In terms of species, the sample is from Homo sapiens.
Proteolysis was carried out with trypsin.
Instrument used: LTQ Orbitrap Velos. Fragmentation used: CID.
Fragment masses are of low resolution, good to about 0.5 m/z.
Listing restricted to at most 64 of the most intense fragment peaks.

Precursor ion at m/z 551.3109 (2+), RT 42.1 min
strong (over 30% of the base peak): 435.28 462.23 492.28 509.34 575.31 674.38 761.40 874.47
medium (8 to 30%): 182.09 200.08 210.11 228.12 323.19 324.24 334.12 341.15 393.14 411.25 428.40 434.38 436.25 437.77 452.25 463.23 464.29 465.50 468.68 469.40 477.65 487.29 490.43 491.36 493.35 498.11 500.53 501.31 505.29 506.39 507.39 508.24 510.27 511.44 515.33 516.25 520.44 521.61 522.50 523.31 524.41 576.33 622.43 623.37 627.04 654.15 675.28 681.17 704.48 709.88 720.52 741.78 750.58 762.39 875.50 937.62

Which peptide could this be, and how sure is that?
QVLSVLKGEE
Conf.: very strong, 99%

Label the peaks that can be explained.
200.08 a2
210.11 b2-H2O
228.12 b2
323.19 b3-H2O
334.12 y3
341.15 b3
411.25 b4-NH3
428.40 b4
437.77 y8++
462.23 y4
463.23 y4 isotope
487.29 y9++
509.34 b5-H2O
575.31 y5
576.33 y5 isotope
622.43 b6-H2O
674.38 y6
675.28 y6 isotope
750.58 b7-H2O
761.40 y7
762.39 y7 isotope
874.47 y8
875.50 y8 isotope

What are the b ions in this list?
b2, b3 and b4.

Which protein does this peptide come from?
Apolipoprotein C-II (APOC2, P02655), residues 92 to 101.

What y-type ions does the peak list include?
y3, y4, y5, y6, y7, y8 and y9.